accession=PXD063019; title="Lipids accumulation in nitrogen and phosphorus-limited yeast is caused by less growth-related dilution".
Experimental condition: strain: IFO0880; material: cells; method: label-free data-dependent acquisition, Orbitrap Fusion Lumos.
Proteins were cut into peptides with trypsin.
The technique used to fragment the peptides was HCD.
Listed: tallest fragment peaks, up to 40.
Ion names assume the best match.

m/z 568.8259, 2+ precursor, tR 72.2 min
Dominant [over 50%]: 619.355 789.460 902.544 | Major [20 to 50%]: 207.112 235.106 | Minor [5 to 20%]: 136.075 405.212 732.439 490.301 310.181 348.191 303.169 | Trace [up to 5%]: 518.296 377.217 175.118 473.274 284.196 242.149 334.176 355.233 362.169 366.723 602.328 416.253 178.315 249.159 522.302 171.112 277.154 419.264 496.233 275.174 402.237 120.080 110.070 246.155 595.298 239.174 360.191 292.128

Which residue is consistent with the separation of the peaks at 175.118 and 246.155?
Between the peaks lies a gap of 71.037, matching alanine (A), for which the residue mass is 71.037.

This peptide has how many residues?
Length: 10 residues.

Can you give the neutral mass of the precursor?
With 1.00728 as the proton mass, (m/z − 1.00728) × 2 = 1135.637 Da.

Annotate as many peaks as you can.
[(136.075, "Imm-Y"), (171.112, "int. LG"), (175.118, "y1"), (207.112, "a2"), (235.106, "b2"), (246.155, "y2"), (249.159, "int. YL-CO"), (277.154, "int. YL"), (284.196, "int. LGL"), (310.181, "y5^2+"), (334.176, "int. YLG"), (348.191, "b3"), (366.723, "y6^2+"), (377.217, "a4"), (405.212, "b4"), (490.301, "a5"), (518.296, "b5"), (522.302, "y4"), (602.328, "y5-NH3"), (619.355, "y5"), (732.439, "y6"), (789.460, "y7"), (902.544, "y8")]

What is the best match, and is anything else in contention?
AYLGLPYLAR, high

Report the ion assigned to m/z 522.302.
At m/z 522.302: y4, corresponding to the last 4 residues (YLAR), charge 1+.

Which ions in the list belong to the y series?
y1, y2, y4, y5, y6, y7 and y8.

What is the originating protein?
RHTO0S04e09736g1_1 (RHTO0S_04e09736g, A0A061ARK6, Rhodotorula toruloides), residues 377 to 386 (not unique: other genes encoding it, 2).

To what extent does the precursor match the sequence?
The mass error is -1.5 ppm, as the calculated m/z is 568.8268.